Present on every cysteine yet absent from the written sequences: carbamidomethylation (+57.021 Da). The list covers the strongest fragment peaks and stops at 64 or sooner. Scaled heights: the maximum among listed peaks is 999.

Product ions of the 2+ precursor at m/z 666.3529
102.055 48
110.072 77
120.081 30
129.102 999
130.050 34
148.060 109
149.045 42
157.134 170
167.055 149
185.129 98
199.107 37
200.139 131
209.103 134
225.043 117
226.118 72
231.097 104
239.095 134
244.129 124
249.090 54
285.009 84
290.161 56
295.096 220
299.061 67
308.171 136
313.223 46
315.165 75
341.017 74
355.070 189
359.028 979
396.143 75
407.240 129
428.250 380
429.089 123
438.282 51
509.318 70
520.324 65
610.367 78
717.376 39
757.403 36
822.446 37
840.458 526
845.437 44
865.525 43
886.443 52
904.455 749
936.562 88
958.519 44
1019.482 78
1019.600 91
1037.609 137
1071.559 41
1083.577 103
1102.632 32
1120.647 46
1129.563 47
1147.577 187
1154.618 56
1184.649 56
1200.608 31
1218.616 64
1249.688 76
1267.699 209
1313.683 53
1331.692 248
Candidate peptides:
* LAKDPRIAATM(ox)E [high]
Modified residues: oxidation on M11; Theoretical neutral mass: 1330.6915 Da; Precursor mass error: -0.2 ppm; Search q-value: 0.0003; Protein match: Maltose/maltodextrin-binding periplasmic protein (malE, P0AEX9); Position in protein: 337-348; Taxon: Escherichia coli; Observed mass: 1330.691 Da
Explained peaks: y(8) (904.46), y(8)-64 (840.46), b(4) (428.25), prec (1331.69), y(2) (295.10), y(10) (1147.58), a(2) (157.13), b(10) (1037.61), int. AAT (244.13), y(1) (148.06), y(2)-64 (231.10), y(10)-64 (1083.58), b(2) (185.13), b(10)-18 (1019.60), b(9) (936.56), int. PRIAAT (610.37), y(9) (1019.48), int. AKD (315.17), y(3) (396.14), int. AAT-18 (226.12), int. PRIAA (509.32), y(11) (1218.62), y(11)-64 (1154.62), b(11) (1184.65), y(8)-18 (886.44), int. PRIA (438.28), imm. E (102.06), y(10)-18 (1129.56), b(3) (313.22), b(11)-64 (1120.65), b(8) (865.53), y(1)-18 (130.05), y(11)-18 (1200.61)

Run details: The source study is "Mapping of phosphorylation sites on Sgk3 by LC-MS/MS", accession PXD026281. organism=Homo sapiens. The study maps phosphorylation sites on recombinant human Sgk3 kinase purified from two expression hosts, insect Sf9 cells and human HEK 293T cells, to check stimulation loop, turn motif and hydrophobic motif phosphorylation. Each purified protein was digested with GluC and analysed by LC-MS/MS. The sample: strain: HEK 293T cells (expression host); material: purified recombinant Sgk3 protein; extract: GluC digest. Digested with Glu-C. Instrument: Q Exactive. Fragments with a clear isotope pattern were recalculated as singly charged ions.